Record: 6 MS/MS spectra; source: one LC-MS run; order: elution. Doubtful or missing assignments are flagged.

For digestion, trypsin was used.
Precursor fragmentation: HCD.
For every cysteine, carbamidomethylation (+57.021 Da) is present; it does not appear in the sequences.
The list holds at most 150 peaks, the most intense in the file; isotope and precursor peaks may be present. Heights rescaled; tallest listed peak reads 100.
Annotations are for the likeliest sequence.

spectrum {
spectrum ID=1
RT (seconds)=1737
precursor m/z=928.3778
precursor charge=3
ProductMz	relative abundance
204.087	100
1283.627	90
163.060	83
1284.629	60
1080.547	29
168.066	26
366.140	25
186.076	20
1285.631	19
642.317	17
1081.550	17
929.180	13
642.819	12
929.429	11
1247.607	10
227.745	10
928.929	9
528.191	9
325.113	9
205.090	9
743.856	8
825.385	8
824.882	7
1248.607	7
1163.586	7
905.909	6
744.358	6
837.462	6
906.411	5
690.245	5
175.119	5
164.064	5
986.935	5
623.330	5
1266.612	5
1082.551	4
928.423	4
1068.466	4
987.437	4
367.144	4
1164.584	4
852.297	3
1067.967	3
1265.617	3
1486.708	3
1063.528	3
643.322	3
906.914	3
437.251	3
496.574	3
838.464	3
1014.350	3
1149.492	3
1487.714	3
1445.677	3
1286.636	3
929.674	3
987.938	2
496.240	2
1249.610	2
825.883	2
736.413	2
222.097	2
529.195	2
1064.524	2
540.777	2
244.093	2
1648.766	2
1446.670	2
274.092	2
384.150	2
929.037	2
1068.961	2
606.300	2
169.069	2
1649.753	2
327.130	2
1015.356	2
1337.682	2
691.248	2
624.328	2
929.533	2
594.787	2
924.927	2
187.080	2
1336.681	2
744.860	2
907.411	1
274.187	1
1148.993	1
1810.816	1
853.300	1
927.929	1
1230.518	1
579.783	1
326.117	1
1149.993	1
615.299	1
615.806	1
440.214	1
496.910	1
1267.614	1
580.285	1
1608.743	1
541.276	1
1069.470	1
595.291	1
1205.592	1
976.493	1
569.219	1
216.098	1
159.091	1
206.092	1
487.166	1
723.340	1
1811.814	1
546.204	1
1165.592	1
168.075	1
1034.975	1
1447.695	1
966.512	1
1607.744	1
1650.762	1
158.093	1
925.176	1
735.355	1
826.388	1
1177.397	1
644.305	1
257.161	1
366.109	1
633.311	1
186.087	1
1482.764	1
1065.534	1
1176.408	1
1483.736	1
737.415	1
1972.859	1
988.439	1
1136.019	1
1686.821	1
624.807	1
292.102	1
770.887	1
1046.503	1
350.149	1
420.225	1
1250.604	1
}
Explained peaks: 175.119 (y1) | 274.187 (y2) | 437.251 (y3) | 623.330 (y4) | 736.413 (y5) | 837.462 (y6) | 244.093 (b2) | 606.300 (y4-NH3) | 327.130 (b3-H2O) | 440.214 (b4-H2O) | 168.066 (HexNAc-2H2O oxonium) | 186.076 (HexNAc-H2O oxonium) | 204.087 (HexNAc oxonium) | 366.140 (HexHexNAc oxonium) | 496.240 (Y2(3+)) | 528.191 (Hex2HexNAc oxonium) | 540.777 (Y0(2+)) | 642.317 (Y1(2+)) | 743.856 (Y2(2+)) | 824.882 (Y3(2+)) | 905.909 (Y4(2+)) | 986.935 (Y5(2+)) | 1080.547 (Y0) | 1283.627 (Y1) | 1486.708 (Y2) | 1648.766 (Y3) | 1810.816 (Y4) | 350.149 (int(WY)) | 169.069 (HexNAc-2H2O oxonium+i) | 187.080 (HexNAc-H2O oxonium+i) | 205.090 (HexNAc oxonium+i) | 206.092 (HexNAc oxonium+2i) | 367.144 (HexHexNAc oxonium+i) | 496.574 (Y2(3+)+i) | 496.910 (Y2(3+)+2i) | 529.195 (Hex2HexNAc oxonium+i) | 541.276 (Y0(2+)+i) | 624.328 (y4+i) | 642.819 (Y1(2+)+i) | 643.322 (Y1(2+)+2i) | 737.415 (y5+i) | 744.358 (Y2(2+)+i) | 744.860 (Y2(2+)+2i) | 825.385 (Y3(2+)+i) | 825.883 (Y3(2+)+2i) | 826.388 (Y3(2+)+3i) | 838.464 (y6+i) | 906.411 (Y4(2+)+i) | 906.914 (Y4(2+)+2i) | 907.411 (Y4(2+)+3i) | 987.437 (Y5(2+)+i) | 987.938 (Y5(2+)+2i) | 988.439 (Y5(2+)+3i) | 1081.550 (Y0+i) | 1082.551 (Y0+2i) | 1284.629 (Y1+i) | 1285.631 (Y1+2i) | 1286.636 (Y1+3i) | 1487.714 (Y2+i) | 1811.814 (Y4+i)
Candidates:
1) N[Glycan:HexNAc2Hex8]ETIWYVR (prob. 0.90)
Monoisotopic mass: 2782.1213 Da
Bond coverage: 6 of 7
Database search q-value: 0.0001
Neutral mass: 2782.112 Da
Order not fixed by the main ion series: N1-E2

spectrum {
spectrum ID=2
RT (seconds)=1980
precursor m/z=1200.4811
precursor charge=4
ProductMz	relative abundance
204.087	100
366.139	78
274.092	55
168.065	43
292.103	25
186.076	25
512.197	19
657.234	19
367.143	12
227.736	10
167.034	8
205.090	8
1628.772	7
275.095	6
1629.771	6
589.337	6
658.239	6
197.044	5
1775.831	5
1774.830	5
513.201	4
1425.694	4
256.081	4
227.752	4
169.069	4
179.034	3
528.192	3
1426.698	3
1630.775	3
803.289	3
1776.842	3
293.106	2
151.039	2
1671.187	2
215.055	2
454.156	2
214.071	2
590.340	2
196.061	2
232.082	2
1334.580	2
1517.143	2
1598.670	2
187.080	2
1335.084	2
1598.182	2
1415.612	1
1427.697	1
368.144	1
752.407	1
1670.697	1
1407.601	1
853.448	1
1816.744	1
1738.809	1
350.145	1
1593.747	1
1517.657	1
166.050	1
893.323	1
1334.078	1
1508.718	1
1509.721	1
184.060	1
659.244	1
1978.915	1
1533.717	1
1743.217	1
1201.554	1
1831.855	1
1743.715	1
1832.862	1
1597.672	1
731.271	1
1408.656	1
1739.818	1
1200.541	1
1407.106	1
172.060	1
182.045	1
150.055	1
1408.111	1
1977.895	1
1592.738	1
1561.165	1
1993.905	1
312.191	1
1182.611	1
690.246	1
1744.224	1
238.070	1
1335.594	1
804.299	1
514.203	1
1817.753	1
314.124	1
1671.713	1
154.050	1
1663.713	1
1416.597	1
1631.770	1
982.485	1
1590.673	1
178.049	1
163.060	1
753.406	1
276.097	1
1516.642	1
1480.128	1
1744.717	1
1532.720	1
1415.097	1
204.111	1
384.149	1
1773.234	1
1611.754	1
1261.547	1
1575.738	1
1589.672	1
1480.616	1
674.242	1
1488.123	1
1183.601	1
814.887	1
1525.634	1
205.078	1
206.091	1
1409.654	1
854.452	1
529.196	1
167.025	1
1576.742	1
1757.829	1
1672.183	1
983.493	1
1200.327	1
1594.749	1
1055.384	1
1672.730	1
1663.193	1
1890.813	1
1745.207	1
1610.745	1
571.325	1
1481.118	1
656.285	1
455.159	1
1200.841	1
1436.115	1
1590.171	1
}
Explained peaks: 589.337 (y5) | 752.407 (y6) | 853.448 (y7) | 168.065 (HexNAc-2H2O oxonium) | 186.076 (HexNAc-H2O oxonium) | 204.087 (HexNAc oxonium) | 274.092 (NeuAc-H2O oxonium) | 292.103 (NeuAc oxonium) | 366.139 (HexHexNAc oxonium) | 512.197 (HexHexNAcFuc oxonium) | 528.192 (Hex2HexNAc oxonium) | 657.234 (HexHexNAcNeuAc oxonium) | 1425.694 (Y0) | 1628.772 (Y1) | 1774.830 (Y1+Fuc) | 1831.855 (Y2) | 312.191 (int(PLT)) | 169.069 (HexNAc-2H2O oxonium+i) | 187.080 (HexNAc-H2O oxonium+i) | 205.090 (HexNAc oxonium+i) | 206.091 (HexNAc oxonium+2i) | 275.095 (NeuAc-H2O oxonium+i) | 276.097 (NeuAc-H2O oxonium+2i) | 293.106 (NeuAc oxonium+i) | 367.143 (HexHexNAc oxonium+i) | 368.144 (HexHexNAc oxonium+2i) | 513.201 (HexHexNAcFuc oxonium+i) | 514.203 (HexHexNAcFuc oxonium+2i) | 529.196 (Hex2HexNAc oxonium+i) | 590.340 (y5+i) | 658.239 (HexHexNAcNeuAc oxonium+i) | 659.244 (HexHexNAcNeuAc oxonium+2i) | 753.406 (y6+i) | 854.452 (y7+i) | 1426.698 (Y0+i) | 1427.697 (Y0+2i) | 1629.771 (Y1+i) | 1630.775 (Y1+2i) | 1631.770 (Y1+3i) | 1775.831 (Y1+Fuc+i) | 1776.842 (Y1+Fuc+2i) | 1832.862 (Y2+i)
Candidates:
1) N[Glycan:HexNAc6Hex7Fuc1NeuAc3]ESLETYPLTMK via the M+1 peak (prob. 0.90)
Monoisotopic mass: 4796.8759 Da
Bond coverage: 3 of 11
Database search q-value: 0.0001
Neutral mass: 4797.895 Da (M+1 peak)
Order not fixed by the main ion series: N1-E5, P8-K12

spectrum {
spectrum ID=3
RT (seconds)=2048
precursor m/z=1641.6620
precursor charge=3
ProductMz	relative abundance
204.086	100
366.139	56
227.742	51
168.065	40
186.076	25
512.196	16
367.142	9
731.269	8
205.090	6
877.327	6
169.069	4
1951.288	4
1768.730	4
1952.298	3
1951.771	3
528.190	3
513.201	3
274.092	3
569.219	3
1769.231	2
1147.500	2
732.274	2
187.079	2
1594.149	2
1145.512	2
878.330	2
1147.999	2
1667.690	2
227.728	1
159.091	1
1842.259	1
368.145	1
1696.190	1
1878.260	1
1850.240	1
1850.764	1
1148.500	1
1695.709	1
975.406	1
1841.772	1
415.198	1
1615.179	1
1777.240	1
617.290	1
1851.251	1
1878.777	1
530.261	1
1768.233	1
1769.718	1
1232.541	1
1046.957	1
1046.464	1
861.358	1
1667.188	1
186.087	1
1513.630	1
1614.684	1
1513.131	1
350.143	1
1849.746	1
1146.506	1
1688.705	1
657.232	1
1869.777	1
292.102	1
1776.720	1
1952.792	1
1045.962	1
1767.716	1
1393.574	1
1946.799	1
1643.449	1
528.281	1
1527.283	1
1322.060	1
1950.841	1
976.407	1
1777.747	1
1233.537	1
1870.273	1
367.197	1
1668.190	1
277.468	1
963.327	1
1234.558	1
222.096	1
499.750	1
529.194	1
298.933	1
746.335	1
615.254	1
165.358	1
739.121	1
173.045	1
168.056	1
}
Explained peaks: none
Candidates: unknown
Neutral mass: 4921.964 Da

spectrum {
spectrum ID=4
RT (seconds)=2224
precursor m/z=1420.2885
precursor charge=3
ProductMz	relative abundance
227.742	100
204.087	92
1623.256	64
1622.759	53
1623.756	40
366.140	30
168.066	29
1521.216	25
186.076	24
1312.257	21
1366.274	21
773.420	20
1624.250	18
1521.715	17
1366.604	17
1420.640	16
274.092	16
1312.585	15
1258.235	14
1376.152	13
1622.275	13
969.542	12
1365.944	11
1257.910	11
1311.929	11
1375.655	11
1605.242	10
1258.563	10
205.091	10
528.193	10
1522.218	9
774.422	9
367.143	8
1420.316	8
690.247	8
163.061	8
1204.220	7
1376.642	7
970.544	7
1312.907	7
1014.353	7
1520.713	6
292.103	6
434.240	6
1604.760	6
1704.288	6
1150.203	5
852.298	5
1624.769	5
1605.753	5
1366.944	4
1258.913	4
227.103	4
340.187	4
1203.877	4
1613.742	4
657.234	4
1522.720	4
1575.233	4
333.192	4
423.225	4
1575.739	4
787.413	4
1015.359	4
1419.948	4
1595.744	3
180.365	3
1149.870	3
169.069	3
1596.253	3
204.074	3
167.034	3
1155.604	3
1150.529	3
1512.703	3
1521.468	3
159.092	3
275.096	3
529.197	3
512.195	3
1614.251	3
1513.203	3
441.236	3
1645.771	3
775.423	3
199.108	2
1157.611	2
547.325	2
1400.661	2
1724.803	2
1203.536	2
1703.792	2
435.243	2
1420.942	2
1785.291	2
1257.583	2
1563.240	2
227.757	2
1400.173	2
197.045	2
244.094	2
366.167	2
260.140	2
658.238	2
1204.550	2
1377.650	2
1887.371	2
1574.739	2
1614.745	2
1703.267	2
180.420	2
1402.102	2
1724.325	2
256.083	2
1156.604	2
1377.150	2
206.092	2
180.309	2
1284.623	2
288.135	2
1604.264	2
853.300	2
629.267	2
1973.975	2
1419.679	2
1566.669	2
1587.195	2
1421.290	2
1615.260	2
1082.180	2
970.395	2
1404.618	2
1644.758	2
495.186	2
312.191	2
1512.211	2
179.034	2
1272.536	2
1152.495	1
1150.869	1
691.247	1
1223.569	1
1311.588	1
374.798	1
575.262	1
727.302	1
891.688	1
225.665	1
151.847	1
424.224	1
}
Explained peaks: 333.192 (y2) | 434.240 (y3) | 547.325 (y4) | 773.420 (y6) | 969.542 (y8) | 1155.604 (y10) | 1644.758 (y14) | 244.094 (b2) | 970.395 (b9) | 1152.495 (b11-H2O) | 168.066 (HexNAc-2H2O oxonium) | 186.076 (HexNAc-H2O oxonium) | 204.087 (HexNAc oxonium) | 366.140 (HexHexNAc oxonium) | 528.193 (Hex2HexNAc oxonium) | 1311.588 (Y5(3+)) | 1520.713 (Y0(2+)) | 340.187 (int(PEI)) | 423.225 (int(EPVP)) | 441.236 (int(PEIT)) | 159.092 (immonium W) | 169.069 (HexNAc-2H2O oxonium+i) | 205.091 (HexNAc oxonium+i) | 206.092 (HexNAc oxonium+2i) | 367.143 (HexHexNAc oxonium+i) | 424.224 (int(EPVP)+i) | 435.243 (y3+i) | 529.197 (Hex2HexNAc oxonium+i) | 774.422 (y6+i) | 775.423 (y6+2i) | 970.544 (y8+i) | 1156.604 (y10+i) | 1157.611 (y10+2i) | 1645.771 (y14+i)
Candidates:
1) NETTSENGHVTLICEAEGEPVPEITWK plus an N-glycan near 1216 Da; its composition is open, taking the precursor as the M+2 isotope peak (prob. 0.90)
Neutral mass: 4257.844 Da

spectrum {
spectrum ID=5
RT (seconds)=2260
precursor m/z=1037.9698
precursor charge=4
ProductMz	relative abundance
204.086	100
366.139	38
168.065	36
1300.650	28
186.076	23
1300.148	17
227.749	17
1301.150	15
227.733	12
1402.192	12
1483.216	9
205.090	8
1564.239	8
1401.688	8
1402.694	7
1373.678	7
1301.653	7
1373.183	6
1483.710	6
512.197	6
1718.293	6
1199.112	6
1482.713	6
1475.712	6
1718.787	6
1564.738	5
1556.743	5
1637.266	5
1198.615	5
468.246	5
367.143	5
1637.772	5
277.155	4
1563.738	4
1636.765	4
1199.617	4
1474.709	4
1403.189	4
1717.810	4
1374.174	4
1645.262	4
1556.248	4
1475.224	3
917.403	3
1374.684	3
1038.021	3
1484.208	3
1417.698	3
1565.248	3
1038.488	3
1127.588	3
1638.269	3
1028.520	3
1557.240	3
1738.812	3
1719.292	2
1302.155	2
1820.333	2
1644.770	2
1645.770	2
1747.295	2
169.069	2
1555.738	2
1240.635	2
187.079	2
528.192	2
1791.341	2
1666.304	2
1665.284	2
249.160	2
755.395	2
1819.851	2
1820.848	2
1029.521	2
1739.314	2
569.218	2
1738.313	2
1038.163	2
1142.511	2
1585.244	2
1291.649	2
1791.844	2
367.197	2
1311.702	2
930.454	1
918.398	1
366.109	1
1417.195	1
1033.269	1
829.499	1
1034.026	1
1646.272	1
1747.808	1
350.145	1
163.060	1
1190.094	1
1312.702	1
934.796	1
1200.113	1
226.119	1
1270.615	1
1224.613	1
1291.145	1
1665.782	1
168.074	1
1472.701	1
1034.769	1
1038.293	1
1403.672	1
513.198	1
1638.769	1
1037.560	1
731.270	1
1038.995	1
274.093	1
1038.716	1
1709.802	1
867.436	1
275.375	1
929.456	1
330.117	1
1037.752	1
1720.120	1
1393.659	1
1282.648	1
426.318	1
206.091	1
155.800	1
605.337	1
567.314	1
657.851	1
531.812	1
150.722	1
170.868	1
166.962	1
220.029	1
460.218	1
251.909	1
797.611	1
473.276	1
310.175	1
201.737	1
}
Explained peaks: 367.197 (y3) | 468.246 (y4) | 755.395 (y7) | 277.155 (b2) | 1028.520 (b8) | 1127.588 (b9) | 1198.615 (b10) | 1311.702 (b11) | 249.160 (a2) | 168.065 (HexNAc-2H2O oxonium) | 186.076 (HexNAc-H2O oxonium) | 204.086 (HexNAc oxonium) | 366.139 (HexHexNAc oxonium) | 512.197 (HexHexNAcFuc oxonium) | 528.192 (Hex2HexNAc oxonium) | 934.796 (Y2(3+)) | 1300.148 (Y1(2+)) | 1373.183 (Y1+Fuc(2+)) | 1401.688 (Y2(2+)) | 1474.709 (Y2+Fuc(2+)) | 1482.713 (Y3(2+)) | 1563.738 (Y4(2+)) | 1644.770 (Y5(2+)) | 169.069 (HexNAc-2H2O oxonium+i) | 187.079 (HexNAc-H2O oxonium+i) | 205.090 (HexNAc oxonium+i) | 206.091 (HexNAc oxonium+2i) | 367.143 (HexHexNAc oxonium+i) | 513.198 (HexHexNAcFuc oxonium+i) | 1029.521 (b8+i) | 1199.617 (b10+i) | 1300.650 (Y1(2+)+i) | 1301.150 (Y1(2+)+2i) | 1301.653 (Y1(2+)+3i) | 1312.702 (b11+i) | 1373.678 (Y1+Fuc(2+)+i) | 1374.174 (Y1+Fuc(2+)+2i) | 1374.684 (Y1+Fuc(2+)+3i) | 1402.192 (Y2(2+)+i) | 1402.694 (Y2(2+)+2i) | 1403.189 (Y2(2+)+3i) | 1483.216 (Y3(2+)+i) | 1483.710 (Y3(2+)+2i) | 1484.208 (Y3(2+)+3i) | 1564.239 (Y4(2+)+i) | 1564.738 (Y4(2+)+2i) | 1565.248 (Y4(2+)+3i) | 1645.262 (Y5(2+)+i) | 1645.770 (Y5(2+)+2i) | 1646.272 (Y5(2+)+3i)
Candidates:
1) YIITWDHVVALSNESTVTGYK carrying about 1753 Da of N-glycan of unsettled composition (prob. 0.90)
Neutral mass: 4147.850 Da

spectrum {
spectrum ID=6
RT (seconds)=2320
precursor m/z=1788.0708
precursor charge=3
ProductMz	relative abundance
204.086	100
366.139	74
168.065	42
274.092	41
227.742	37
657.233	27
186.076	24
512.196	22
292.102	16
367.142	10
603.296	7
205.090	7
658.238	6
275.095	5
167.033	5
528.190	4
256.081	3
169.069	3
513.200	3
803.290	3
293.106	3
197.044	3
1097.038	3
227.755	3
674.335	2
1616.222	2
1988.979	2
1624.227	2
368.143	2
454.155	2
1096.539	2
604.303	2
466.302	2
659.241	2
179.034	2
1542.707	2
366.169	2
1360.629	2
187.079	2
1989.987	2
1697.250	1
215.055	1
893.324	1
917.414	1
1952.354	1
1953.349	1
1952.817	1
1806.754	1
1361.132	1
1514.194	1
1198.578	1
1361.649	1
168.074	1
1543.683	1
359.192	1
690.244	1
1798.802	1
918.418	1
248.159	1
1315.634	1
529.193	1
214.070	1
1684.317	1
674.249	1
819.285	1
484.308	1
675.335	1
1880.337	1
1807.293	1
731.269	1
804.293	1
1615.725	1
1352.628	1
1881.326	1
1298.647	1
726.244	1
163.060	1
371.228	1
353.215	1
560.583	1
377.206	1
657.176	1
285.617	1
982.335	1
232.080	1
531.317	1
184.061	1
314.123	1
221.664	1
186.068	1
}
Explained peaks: 248.159 (y2) | 603.296 (y5) | 674.335 (y6) | 917.414 (y8) | 1315.634 (b12) | 359.192 (y3-H2O) | 466.302 (b5-H2O) | 168.065 (HexNAc-2H2O oxonium) | 186.076 (HexNAc-H2O oxonium) | 204.086 (HexNAc oxonium) | 274.092 (NeuAc-H2O oxonium) | 292.102 (NeuAc oxonium) | 366.139 (HexHexNAc oxonium) | 512.196 (HexHexNAcFuc oxonium) | 528.190 (Hex2HexNAc oxonium) | 657.233 (HexHexNAcNeuAc oxonium) | 1096.539 (Y1(2+)) | 1988.979 (Y0) | 169.069 (HexNAc-2H2O oxonium+i) | 187.079 (HexNAc-H2O oxonium+i) | 205.090 (HexNAc oxonium+i) | 275.095 (NeuAc-H2O oxonium+i) | 293.106 (NeuAc oxonium+i) | 367.142 (HexHexNAc oxonium+i) | 368.143 (HexHexNAc oxonium+2i) | 513.200 (HexHexNAcFuc oxonium+i) | 529.193 (Hex2HexNAc oxonium+i) | 604.303 (y5+i) | 658.238 (HexHexNAcNeuAc oxonium+i) | 659.241 (HexHexNAcNeuAc oxonium+2i) | 675.335 (y6+i) | 918.418 (y8+i) | 1097.038 (Y1(2+)+i) | 1989.987 (Y0+i)
Candidates:
1) AVISLLN[Glycan:HexNAc6Hex7Fuc1NeuAc3]ETMNEAPEETK via the M+1 peak (prob. 0.90)
Monoisotopic mass: 5360.1674 Da
Bond coverage: 4 of 17
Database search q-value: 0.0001
Neutral mass: 5361.191 Da (M+1 peak)
Order not fixed by the main ion series: A1-M10, N11-E12, P14-E16, T17-K18